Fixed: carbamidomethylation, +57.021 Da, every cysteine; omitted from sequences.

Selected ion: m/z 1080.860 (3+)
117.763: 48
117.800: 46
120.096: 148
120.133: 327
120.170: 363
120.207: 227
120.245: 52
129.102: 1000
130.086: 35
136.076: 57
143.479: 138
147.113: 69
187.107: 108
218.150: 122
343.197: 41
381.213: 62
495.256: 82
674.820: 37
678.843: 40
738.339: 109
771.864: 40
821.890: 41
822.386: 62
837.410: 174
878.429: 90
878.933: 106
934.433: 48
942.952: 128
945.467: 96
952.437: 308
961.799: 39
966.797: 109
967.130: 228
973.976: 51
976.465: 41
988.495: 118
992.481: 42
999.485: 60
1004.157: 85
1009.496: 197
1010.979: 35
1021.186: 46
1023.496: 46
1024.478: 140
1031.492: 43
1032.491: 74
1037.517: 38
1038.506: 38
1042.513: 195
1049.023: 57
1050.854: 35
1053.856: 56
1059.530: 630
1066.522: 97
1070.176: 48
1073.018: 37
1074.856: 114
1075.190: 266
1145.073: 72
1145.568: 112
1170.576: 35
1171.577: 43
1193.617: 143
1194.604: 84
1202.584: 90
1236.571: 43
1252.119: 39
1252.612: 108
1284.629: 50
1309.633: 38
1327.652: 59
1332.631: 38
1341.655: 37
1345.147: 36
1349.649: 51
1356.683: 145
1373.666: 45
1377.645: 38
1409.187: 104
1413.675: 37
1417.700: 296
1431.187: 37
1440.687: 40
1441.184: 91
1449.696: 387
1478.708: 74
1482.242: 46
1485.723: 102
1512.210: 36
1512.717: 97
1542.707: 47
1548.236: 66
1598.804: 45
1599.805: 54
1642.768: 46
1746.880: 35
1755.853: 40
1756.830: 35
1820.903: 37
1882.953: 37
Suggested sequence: DVKPM[+15.9949]SQQFRDFFIEYLKDVNENYAK (0.99)
Calculated mass: 3239.5598 Da | Share of listed intensity explained: 66% | Bonds covered: 16 of 25 | From protein: Zinc finger protein sdc-3 (sdc-3, P34706) | Taxon: Caenorhabditis elegans | Stretches of unproven order: P4-M5, S6-D11, L17-K18, N21-E22
Assignments: 129.102 is y1-H2O | 130.086 is y1-NH3 | 136.076 is Imm-Y | 147.113 is y1 | 187.107 is a2 | 218.150 is y2 | 343.197 is b3 | 381.213 is y3 | 495.256 is y4 | 674.820 is b11^2 | 678.843 is y11^2 | 738.339 is y6 | 821.890 is b13^2 | 822.386 is b13^2 iso1 | 837.410 is y7 | 878.429 is b14^2 | 878.933 is b14^2 iso1 | 934.433 is y8-H2O | 942.952 is b15^2 | 952.437 is y8 | 966.797 is y23^3 | 967.130 is y23^3 iso1 | 1009.496 is y24^3 | 1024.478 is b16^2 | 1042.513 is y25^3 | 1059.530 is parent-CH4SO^3 | 1074.856 is parent-H2O^3 | 1075.190 is parent-NH3^3 | 1145.073 is b18^2 | 1145.568 is b18^2 iso1 | 1193.617 is y10 | 1202.584 is b19^2 | 1252.119 is b20^2 | 1252.612 is b20^2 iso1 | 1284.629 is b11-CH4SO | 1327.652 is y21^2 | 1356.683 is y11 | 1373.666 is b22^2 | 1417.700 is y23-CH4SO^2 | 1440.687 is y23-H2O^2 | 1441.184 is y23-NH3^2 | 1449.696 is y23^2 | 1485.723 is y12 | 1512.210 is b24^2 | 1512.717 is b24^2 iso1 | 1598.804 is y13 | 1599.805 is y13 iso1 | 1642.768 is b13 | 1755.853 is b14 | 1820.903 is b15-CH4SO

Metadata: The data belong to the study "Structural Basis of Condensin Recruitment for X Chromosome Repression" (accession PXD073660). Origin (species): Caenorhabditis elegans. Recorded for this sample: treatment: BS3 cross-linking; dose: 0.5 mM BS3; extract: in-gel trypsin digest of cross-linked bands. Digestion was done with trypsin. The peptides were measured on Orbitrap Ascend.